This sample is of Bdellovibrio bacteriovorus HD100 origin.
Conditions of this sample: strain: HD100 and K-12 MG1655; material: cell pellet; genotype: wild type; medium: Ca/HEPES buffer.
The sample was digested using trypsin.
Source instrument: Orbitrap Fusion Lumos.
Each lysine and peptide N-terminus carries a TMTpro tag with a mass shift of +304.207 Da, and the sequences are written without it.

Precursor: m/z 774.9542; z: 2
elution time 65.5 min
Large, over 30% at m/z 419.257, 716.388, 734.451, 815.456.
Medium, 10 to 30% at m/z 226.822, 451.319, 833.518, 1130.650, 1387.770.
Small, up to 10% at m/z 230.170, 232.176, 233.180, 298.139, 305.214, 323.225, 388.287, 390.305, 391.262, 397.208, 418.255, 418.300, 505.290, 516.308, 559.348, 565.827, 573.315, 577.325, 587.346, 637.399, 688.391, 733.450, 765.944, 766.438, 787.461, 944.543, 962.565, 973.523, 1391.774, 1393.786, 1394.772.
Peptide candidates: {"NPAEVPWK": "99%"}
Mods: only the fixed ones
Theoretical neutral mass: 1547.8957 Da
Explained intensity: 81%
Backbone bonds with an ion: 7 of 7
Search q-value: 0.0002
Taxon: Bdellovibrio bacteriovorus
Annotated peaks: 298.139 (internal PAE), 305.214 (tag ion), 391.262 (a1+), 397.208 (internal PAEV), 419.257 (b1+), 451.319 (y1+), 516.308 (b2+), 559.348 (a3+), 565.827 (y7++), 587.346 (b3+), 637.399 (y2+), 688.391 (a4+), 716.388 (b4+), 734.451 (y3+), 765.944 (p-H2O++), 766.438 (p-NH3++), 787.461 (a5+), 815.456 (b5+), 833.518 (y4+), 944.543 (y5-H2O+), 962.565 (y5+), 1130.650 (y7+)